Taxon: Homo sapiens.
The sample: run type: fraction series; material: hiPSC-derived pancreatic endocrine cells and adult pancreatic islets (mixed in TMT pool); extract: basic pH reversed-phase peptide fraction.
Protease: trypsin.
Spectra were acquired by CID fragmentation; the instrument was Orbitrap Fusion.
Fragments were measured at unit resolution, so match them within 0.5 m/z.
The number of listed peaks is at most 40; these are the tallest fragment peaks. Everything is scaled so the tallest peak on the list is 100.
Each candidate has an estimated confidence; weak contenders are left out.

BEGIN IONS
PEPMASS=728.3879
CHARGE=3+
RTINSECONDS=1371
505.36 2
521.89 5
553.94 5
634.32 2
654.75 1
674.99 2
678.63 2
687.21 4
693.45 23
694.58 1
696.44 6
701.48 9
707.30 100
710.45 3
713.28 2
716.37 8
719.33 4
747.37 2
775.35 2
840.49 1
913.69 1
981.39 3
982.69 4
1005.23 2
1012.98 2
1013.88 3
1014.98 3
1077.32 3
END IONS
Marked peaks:
553.94 b5++
Best match: [+229.1629]-QM[+15.9949]EK[+229.1629]DNSELEEK[+229.1629]
Confidence in the match: fairly high
Mods: a TMT 6/10/11-plex tag on the N-terminus, oxidation on M2, a TMT 6/10/11-plex tag on K4 and a TMT 6/10/11-plex tag on K12; Chemical formula: C83[13C]12H158N19[15N]3O33S; Calculated mass: 2182.1396 Da; Share of listed intensity explained: 2%; Bond coverage: 1 of 11; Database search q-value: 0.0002; Protein match: DNA repair protein RAD50 (RAD50, Q92878); Position in protein: 281-292; Organism: Homo sapiens; Observed mass: 2182.142 Da; Residues whose order the peaks leave open: Q1-D5, N6-K12